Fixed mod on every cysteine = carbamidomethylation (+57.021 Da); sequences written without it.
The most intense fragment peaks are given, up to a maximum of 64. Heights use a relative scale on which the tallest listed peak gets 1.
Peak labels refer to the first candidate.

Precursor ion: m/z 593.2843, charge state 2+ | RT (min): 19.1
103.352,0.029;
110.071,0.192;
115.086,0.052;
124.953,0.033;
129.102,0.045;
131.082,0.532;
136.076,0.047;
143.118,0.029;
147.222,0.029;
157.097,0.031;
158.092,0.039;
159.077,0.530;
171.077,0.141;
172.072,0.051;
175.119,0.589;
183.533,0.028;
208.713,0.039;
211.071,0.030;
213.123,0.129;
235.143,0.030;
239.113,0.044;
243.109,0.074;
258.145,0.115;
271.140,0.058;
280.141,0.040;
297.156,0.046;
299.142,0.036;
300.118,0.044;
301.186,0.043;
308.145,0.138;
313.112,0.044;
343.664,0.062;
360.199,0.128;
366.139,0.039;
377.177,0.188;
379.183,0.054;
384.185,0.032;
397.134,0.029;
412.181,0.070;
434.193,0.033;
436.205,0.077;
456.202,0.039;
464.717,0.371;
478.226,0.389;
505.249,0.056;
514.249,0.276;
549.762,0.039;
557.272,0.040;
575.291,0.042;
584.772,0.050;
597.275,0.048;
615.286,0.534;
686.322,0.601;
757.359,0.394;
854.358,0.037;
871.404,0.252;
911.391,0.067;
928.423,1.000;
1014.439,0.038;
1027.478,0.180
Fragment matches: imm(H) (110.071); int(VG-CO) (129.102); a(2) (131.082); int(VG) (157.097); y(1)-NH3 (158.092); b(2) (159.077); int(GN) (172.072); y(1) (175.119); int(HT) (239.113); int(GNA) (243.109); b(3) (258.145); int(VGN) (271.140); int(AAH) (280.141); b(4)-H2O (297.156); y(6)++ (343.664); y(3) (377.177); y(7)++ (379.183); b(5)-NH3 (412.181); y(8)++ (436.205); y(9)-NH3++ (456.202); y(9)++ (464.717); y(4) (478.226); y(10)-H2O++ (505.249); y(10)++ (514.249); y(11)++ (549.762); p-NH3++ (584.772); y(5)-H2O (597.275); y(5) (615.286); y(6) (686.322); y(7) (757.359); y(8) (871.404); y(9)-NH3 (911.391); y(9) (928.423)
What it could be:
1) SAVGNAAHTSDR (confidence 99%)
Mods: none
Chemical formula: C46H76N18O19
Mass error: +0.5 ppm
Cleavages seen: 10 of 11
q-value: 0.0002
Protein's organism: Homo sapiens
Stretches of unproven order: S10-D11

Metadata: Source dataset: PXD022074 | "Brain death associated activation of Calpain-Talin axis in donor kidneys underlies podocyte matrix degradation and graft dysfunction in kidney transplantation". The sample comes from Homo sapiens. Sample conditions: run type: fraction series; material: kidney cortex biopsy, pooled; fraction: gel slice 07. Cleaved with trypsin. The instrument in this experiment was Q Exactive HF.